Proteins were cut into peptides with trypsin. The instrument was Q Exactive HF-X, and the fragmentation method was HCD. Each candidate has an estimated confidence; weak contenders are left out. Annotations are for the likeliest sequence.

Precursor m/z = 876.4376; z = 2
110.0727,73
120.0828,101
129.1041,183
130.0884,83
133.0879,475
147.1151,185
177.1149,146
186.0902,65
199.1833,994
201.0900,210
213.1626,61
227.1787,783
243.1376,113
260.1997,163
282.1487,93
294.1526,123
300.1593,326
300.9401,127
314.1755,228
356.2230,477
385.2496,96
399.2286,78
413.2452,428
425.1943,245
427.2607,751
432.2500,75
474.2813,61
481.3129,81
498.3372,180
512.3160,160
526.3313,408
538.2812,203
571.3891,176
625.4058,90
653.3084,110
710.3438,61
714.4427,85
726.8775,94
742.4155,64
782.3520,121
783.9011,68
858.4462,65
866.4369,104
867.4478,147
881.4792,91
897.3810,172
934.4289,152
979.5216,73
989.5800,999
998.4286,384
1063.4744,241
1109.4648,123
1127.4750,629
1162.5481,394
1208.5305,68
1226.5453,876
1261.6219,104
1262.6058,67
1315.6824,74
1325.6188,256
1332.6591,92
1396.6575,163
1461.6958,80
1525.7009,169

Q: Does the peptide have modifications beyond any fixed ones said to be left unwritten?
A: Reportable modification: yes; oxidation on M14.

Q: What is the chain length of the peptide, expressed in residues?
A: Number of residues: 15.

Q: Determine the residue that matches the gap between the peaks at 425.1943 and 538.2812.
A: gap=113.0869; residue=leucine or isoleucine (L/I); residue mass=113.0841

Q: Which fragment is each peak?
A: {"147.12": "y1", "294.15": "y2", "425.19": "y3", "538.28": "y4", "653.31": "y5", "782.35": "y6", "897.38": "y7", "998.43": "y8", "1127.48": "y9", "1226.55": "y10", "1325.62": "y11", "1396.66": "y12", "1525.70": "y13", "227.18": "b2", "356.22": "b3", "427.26": "b4", "526.33": "b5", "625.41": "b6", "129.10": "y1-H2O", "130.09": "y1-NH3", "474.28": "y4-CH4SO", "934.43": "y8-CH4SO", "1063.47": "y9-CH4SO", "1109.46": "y9-H2O", "1162.55": "y10-CH4SO", "1208.53": "y10-H2O", "1261.62": "y11-CH4SO", "1332.66": "y12-CH4SO", "1461.70": "y13-CH4SO", "199.18": "a2", "498.34": "a5", "201.09": "int. EA", "243.14": "int. IE", "282.15": "int. EAV-H2O", "300.16": "int. EAV", "314.18": "int. IEA", "399.23": "int. EAVV", "413.25": "int. IEAV"}

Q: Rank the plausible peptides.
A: LIEAVVETDEDLMM(ox)K, 0.95

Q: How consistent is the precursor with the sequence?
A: Calc. m/z 876.4257, error +13.6 ppm.

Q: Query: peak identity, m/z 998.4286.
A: Peak m/z 998.4286 -> y8: the last 8 residues (TDEDLMMK), charge 1+.

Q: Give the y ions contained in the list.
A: y1, y2, y3, y4, y5, y6, y7, y8, y9, y10, y11, y12 and y13.